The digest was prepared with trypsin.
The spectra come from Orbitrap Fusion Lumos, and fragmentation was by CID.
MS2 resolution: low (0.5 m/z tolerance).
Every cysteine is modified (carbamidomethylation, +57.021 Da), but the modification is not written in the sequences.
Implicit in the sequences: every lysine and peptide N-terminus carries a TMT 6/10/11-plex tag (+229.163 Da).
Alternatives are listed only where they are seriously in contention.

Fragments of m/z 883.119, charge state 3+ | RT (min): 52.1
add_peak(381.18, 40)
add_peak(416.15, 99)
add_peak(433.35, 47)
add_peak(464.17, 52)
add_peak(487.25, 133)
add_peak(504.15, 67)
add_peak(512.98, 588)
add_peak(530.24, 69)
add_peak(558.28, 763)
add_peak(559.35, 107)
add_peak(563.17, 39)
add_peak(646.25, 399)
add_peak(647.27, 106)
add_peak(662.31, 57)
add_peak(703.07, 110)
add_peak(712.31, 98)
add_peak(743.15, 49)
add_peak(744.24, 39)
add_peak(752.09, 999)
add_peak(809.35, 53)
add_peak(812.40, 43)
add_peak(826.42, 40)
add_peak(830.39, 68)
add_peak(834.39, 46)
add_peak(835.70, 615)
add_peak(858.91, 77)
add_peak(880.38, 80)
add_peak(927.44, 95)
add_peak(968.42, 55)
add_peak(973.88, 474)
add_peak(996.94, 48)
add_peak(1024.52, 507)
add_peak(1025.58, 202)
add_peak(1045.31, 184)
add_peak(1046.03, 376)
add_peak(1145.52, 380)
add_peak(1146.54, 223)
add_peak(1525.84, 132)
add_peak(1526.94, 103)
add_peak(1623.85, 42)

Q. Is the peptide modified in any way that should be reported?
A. Yes. To report: phosphorylation on T15.

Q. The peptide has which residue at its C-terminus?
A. It is lysine (K).

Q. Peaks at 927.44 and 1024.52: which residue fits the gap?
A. The peaks are 97.08 apart, matching proline (P) with residue mass 97.05.

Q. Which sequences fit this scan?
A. GEAAPGPAPPAPEAT(ph)PPPASAAGK, probability 0.99

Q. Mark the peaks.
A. b2 at 416.15; y2 at 433.35; y8++ at 464.17; b3 or y3-NH3 at 487.25; y3 at 504.15; y9++ at 512.98; a4 at 530.24; b4 at 558.28; b4 isotope at 559.35; y5 at 662.31; y13-H3PO4++ or y12++ at 703.07; b6 at 712.31; y13++ at 752.09; b7 at 809.35; y7 at 830.39; y15++ at 835.70; b8 at 880.38; y8 at 927.44; y18++ at 968.42; y9 at 1024.52; y9 isotope at 1025.58; y20++ at 1045.31; b11 at 1145.52; b11 isotope at 1146.54; b15-H3PO4 at 1525.84; b15-H3PO4 isotope at 1526.94; b15 at 1623.85

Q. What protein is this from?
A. Ribosome biogenesis protein SLX9 homolog (SLX9, Q9NSI2), residues 20 to 43.